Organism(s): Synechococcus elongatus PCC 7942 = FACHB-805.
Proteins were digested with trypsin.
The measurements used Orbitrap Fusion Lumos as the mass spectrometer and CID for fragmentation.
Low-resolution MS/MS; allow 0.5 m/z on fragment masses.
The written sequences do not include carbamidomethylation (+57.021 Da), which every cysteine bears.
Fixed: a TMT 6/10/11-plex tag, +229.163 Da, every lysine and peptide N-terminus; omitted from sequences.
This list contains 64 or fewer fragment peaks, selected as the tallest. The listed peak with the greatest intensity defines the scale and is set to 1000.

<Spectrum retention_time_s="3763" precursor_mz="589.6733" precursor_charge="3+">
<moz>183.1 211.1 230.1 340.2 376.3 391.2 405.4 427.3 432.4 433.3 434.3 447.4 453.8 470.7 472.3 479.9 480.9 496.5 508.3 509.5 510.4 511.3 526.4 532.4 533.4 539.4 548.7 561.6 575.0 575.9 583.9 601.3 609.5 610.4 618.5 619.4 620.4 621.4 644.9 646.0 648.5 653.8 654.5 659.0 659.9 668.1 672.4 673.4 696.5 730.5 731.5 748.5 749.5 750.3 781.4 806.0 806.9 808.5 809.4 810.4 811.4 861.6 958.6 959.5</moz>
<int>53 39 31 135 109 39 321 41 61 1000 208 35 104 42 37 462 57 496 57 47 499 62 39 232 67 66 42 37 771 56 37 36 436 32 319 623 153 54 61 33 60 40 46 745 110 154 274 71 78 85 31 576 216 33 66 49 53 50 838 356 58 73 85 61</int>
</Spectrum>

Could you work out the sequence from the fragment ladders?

In neutral form, the 3+ precursor at m/z 589.6733 has a mass of 1765.998 Da.

y ladder from the C-terminus, baseline water + proton = 19.018:
y1 376.3: +357.3 = K(+229.16)
y2 433.3: +57.0 = G
y3 532.4: +99.1 = V
y4 619.4: +87.0 = S
y5 748.5: +129.1 = E
y6 861.6: +113.1 = L/I
y7 958.6: +97.0 = P
From the final y ion to the full peptide (MH+): 808.4 = an unresolved gap

b ladder, starting at 1.007 for a proton, read from the N-terminus:
b2 472.3: +471.3 = a gap that fits E + L/I, or N + Q, after taking off the terminal +229.16 (order open)
b4 672.4: +200.1 = a gap that fits A + E, or L/I + S, or T + V (order open)
b5 809.4: +137.0 = H

Reading, N- to C-terminus: [471.3][200.1]HPLESVGK (unresolved stretches are given as masses). L is written for L/I.

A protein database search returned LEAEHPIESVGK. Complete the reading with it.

(+229.16)-LE accounts for the 471.3 gap (calc. 471.290).
AE accounts for the 200.1 gap (calc. 200.080).
Calculated mass 1765.998 Da; observed 1765.998 Da.

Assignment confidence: 99%
Assignments: 376.3 (y1), 405.4 (b5(2+)), 433.3 (y2), 434.3 (y2 13C), 453.8 (b6(2+)), 472.3 (b2), 479.9 (y7(2+)), 510.4 (b7(2+)), 532.4 (y3), 533.4 (y3 13C), 575.0 (b8(2+)), 609.5 (b9-H2O(2+)), 618.5 (b9(2+)), 619.4 (y4), 620.4 (y4 13C), 648.5 (y10(2+)), 654.5 (b4-H2O), 659.0 (b10-H2O(2+)), 668.1 (b10(2+)), 672.4 (b4), 673.4 (b4 13C), 696.5 (b11(2+)), 730.5 (y5-H2O), 748.5 (y5), 749.5 (y5 13C), 809.4 (b5), 810.4 (b5 13C), 861.6 (y6), 958.6 (y7), 959.5 (y7 13C)